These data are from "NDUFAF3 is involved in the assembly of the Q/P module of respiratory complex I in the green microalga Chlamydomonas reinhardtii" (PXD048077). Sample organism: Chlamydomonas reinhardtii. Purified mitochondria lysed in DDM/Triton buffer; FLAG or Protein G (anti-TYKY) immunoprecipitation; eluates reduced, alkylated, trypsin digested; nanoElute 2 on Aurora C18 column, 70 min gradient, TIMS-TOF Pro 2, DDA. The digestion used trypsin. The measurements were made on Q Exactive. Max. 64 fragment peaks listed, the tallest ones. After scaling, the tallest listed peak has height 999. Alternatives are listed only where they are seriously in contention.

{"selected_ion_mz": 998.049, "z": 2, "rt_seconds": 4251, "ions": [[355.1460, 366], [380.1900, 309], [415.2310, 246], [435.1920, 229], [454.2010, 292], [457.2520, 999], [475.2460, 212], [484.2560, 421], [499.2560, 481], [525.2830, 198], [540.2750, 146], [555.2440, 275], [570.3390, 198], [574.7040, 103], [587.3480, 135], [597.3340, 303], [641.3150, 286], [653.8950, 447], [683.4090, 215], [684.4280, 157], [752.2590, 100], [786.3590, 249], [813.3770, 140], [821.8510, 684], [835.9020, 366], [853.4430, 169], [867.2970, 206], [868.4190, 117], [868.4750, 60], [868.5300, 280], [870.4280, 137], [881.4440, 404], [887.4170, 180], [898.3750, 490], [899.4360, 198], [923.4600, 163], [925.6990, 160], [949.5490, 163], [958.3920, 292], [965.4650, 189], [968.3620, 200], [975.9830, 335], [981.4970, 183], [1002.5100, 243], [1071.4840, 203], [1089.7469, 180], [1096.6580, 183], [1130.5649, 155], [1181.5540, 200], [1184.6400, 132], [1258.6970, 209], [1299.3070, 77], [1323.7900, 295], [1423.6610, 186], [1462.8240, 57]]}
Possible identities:
- EIDTGGVNLTQLALLPNAR (prob. 90%)
PTMs: none
Formula: C86H147N25O29
Matched intensity: 23%
Cleavages seen: 6 of 18
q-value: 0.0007
Protein: Uncharacterized protein (CHLRE_04g217914v5, A0A2K3DTF4)
Position in protein: 547-565
Taxon: Chlamydomonas reinhardtii
Order not fixed by the main ion series: E1-V7, T10-A13, P16-R19
Identified fragments: [(457.25, "y4"), (555.24, "b6-18"), (570.34, "y5"), (683.41, "y6"), (786.36, "b8"), (868.48, "y17-17^2"), (881.44, "b9-18"), (899.44, "b9"), (1096.66, "y10"), (1323.79, "y12"), (1462.82, "y14-17")]